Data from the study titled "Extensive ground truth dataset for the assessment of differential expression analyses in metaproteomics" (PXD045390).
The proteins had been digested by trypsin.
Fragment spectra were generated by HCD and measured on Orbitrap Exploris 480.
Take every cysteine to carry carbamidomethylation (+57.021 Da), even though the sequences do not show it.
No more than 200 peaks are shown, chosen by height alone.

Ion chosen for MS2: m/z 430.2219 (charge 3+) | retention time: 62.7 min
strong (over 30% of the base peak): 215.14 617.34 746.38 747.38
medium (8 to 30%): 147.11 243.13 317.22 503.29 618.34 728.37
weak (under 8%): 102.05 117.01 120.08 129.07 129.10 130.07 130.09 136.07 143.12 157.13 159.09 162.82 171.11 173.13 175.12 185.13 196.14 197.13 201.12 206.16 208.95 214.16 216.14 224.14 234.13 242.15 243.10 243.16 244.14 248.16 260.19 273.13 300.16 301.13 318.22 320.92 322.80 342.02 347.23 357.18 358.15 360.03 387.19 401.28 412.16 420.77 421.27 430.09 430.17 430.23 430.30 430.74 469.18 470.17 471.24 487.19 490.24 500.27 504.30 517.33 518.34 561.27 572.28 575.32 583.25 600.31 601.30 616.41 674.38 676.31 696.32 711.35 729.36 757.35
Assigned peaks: 102.05 E immonium; 173.13 a2; 175.12 y1; 201.12 b2; 387.19 b4; 490.24 y4; 500.27 b5; 561.27 y5; 676.31 y6; 728.37 b7
Hits:
#1 LSGELLDASNNR, 90%
Chemical formula: C52H89N17O21 | Calculated mass: 1287.6419 Da | Precursor error: +1.5 ppm | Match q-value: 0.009 | Observed mass: 1287.644 Da | Stretches of unproven order: L1-S2, G3-E4, S9-N11